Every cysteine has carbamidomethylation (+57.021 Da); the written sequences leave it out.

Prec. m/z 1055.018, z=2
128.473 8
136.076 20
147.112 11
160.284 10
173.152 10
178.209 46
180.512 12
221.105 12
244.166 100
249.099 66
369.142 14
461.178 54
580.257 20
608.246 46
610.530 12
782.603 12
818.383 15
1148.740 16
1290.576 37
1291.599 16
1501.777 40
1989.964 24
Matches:
  [Gln->pyro-Glu]-QHPDFPITNEQLEAYVPK (0.90)
Modified residues: cyclisation to pyroglutamate on the N-terminus
Cleavages seen: 7 of 17
Stretches of unproven order: Q1-H2, P3-D4, P6-I7, T8-Q11, L12-V16
Peak identities:
128.473 8 unknown
136.076 20 imm Y
147.112 11 y1
160.284 10 unknown
173.152 10 unknown
178.209 46 unknown
180.512 12 unknown
221.105 12 a2
244.166 100 y2
249.099 66 b2
369.142 14 unknown
461.178 54 b4
580.257 20 unknown
608.246 46 b5
610.530 12 unknown
782.603 12 unknown
818.383 15 b7
1148.740 16 unknown
1290.576 37 b11
1291.599 16 unknown
1501.777 40 y13
1989.964 24 unknown

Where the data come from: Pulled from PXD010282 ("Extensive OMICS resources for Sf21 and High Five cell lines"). Species in the dataset: Spodoptera frugiperda and Trichoplusia ni. The sample: strain: High Five; material: cells; extract: tryptic peptides, high pH reversed-phase prefractionated; method: MaxQuant Andromeda peak list, HCD FTMS. Digestion of the proteins employed trypsin. Fragments with a clear isotope pattern were recalculated as singly charged ions.